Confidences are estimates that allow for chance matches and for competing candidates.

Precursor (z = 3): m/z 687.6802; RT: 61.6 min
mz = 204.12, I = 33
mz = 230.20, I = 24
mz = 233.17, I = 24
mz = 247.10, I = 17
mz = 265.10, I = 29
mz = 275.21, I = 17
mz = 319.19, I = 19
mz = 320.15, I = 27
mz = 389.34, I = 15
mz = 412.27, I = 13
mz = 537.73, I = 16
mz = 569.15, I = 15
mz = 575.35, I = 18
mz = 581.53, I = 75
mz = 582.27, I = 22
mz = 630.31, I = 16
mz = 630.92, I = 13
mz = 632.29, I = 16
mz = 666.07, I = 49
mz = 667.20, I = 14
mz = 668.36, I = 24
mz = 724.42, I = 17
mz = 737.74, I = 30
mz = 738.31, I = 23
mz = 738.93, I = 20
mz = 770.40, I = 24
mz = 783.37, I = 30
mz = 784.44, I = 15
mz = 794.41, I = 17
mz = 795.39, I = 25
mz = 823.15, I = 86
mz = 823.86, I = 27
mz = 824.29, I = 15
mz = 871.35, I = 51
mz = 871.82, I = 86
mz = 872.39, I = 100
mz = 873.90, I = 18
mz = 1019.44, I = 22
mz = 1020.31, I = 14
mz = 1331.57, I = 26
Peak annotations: [(872.39, "b17^2"), (823.15, "y16^2"), (581.53, "y17^3 or b12-H2O^2"), (871.35, "y17^2"), (666.07, "y12^2"), (204.12, "y2"), (783.37, "y7"), (737.74, "y14^2 or b15-H2O^2"), (320.15, "b3"), (668.36, "y6"), (1019.44, "y9"), (319.19, "y3"), (794.41, "y15^2"), (784.44, "y7 M+1"), (569.15, "y5"), (1020.31, "y9 M+1"), (412.27, "y11^3"), (630.92, "b13-H2O^2")]
Sequences that fit:
1. TAFPGLGSPITHVDVSYDGK - confident, 99%
Elemental formula: C93H141N23O30 | Intensity explained: 55% | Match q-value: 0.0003 | Measured neutral mass: 2060.019 Da | Order not shown by the fragments: T1-F3, L6-S8, I10-T11, H12-V13, S16-Y17, G19-K20

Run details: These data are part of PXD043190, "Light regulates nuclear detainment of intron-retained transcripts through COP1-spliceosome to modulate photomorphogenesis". Organism of origin: Arabidopsis thaliana. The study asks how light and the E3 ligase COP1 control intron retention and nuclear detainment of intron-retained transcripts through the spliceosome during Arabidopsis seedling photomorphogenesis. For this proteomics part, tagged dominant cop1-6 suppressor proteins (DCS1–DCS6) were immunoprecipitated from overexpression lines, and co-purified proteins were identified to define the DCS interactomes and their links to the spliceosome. Conditions of this sample: genotype: DCS6 overexpression (YFP tag); treatment: immunoprecipitation bait DCS6 (YFP tag). Digestion was done with trypsin. The spectra come from Orbitrap Fusion, and fragmentation was by HCD. Fragment tolerance: 0.5 m/z.